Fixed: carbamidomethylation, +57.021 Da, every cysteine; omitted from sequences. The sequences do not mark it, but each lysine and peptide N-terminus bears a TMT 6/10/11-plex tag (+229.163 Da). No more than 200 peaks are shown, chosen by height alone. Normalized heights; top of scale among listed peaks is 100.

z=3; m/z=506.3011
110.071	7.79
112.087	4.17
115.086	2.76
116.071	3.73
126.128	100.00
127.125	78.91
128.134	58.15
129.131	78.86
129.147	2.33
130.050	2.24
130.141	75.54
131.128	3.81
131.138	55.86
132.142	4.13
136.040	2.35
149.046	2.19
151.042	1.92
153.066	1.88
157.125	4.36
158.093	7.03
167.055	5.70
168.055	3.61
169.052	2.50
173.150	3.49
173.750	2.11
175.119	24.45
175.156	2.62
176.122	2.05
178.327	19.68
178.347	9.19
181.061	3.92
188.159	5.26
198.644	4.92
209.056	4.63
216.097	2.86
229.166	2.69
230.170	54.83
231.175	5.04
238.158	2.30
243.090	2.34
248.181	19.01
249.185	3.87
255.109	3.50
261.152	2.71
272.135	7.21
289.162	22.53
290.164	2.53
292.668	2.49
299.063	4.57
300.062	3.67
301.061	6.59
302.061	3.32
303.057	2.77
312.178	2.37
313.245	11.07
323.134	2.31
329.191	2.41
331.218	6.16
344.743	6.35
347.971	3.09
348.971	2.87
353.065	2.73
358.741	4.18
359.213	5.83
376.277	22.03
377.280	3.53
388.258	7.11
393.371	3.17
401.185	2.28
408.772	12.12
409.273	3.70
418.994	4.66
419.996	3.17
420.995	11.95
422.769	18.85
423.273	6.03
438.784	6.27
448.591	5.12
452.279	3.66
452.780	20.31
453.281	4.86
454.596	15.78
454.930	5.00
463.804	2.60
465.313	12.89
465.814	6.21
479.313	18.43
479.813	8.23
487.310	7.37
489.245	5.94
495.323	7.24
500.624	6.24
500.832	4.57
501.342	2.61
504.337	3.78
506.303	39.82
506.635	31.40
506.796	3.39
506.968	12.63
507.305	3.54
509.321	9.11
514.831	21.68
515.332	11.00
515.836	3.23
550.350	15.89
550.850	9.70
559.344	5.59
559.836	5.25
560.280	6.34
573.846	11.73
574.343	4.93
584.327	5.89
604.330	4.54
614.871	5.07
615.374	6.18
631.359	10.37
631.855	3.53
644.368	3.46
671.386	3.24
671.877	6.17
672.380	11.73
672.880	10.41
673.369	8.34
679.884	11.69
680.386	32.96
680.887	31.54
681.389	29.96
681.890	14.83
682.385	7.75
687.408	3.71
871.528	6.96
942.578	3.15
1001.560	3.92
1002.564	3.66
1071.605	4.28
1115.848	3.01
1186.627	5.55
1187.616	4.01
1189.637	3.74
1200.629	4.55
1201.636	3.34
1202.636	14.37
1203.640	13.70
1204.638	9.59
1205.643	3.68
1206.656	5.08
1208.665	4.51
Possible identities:
- EKQLAAENR, confident
Formula: C59[13C]8H115N17[15N]2O20; Calculated mass: 1515.8775 Da; Intensity explained: 54%; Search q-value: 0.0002; Protein's organism: Homo sapiens; Precursor neutral mass: 1515.881 Da; Residues the ladder does not order: none
Peak assignments: 112.087 imm. R-NH3, 126.128 reporter, 127.125 reporter, 128.134 reporter, 129.131 reporter, 130.141 reporter, 131.138 reporter, 132.142 reporter isotope, 158.093 y1-NH3, 175.119 y1, 176.122 y1 isotope, 230.170 whole tag, 231.175 whole tag isotope, 272.135 y2-NH3, 289.162 y2, 290.164 y2 isotope, 331.218 a1, 358.741 b2²⁺, 359.213 b1, 401.185 y3-NH3, 422.769 b3²⁺, 423.273 b3²⁺ isotope, 479.313 b4²⁺, 479.813 b4²⁺ isotope, 489.245 y4, 500.624 precursor-NH3³⁺, 506.303 precursor³⁺, 506.635 precursor³⁺ isotope, 506.968 precursor³⁺ 2nd isotope, 507.305 precursor³⁺ 3rd isotope, 514.831 b5²⁺, 515.332 b5²⁺ isotope, 515.836 b5²⁺ 2nd isotope, 550.350 b6²⁺, 550.850 b6²⁺ isotope, 560.280 y5, 614.871 b7²⁺, 615.374 b7²⁺ isotope, 673.369 y6

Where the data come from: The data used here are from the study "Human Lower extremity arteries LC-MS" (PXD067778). Source species: Homo sapiens. Sample conditions: material: lower extremity artery. Proteolysis: trypsin. Mass spectrometer TripleTOF 5600, fragmentation HCD.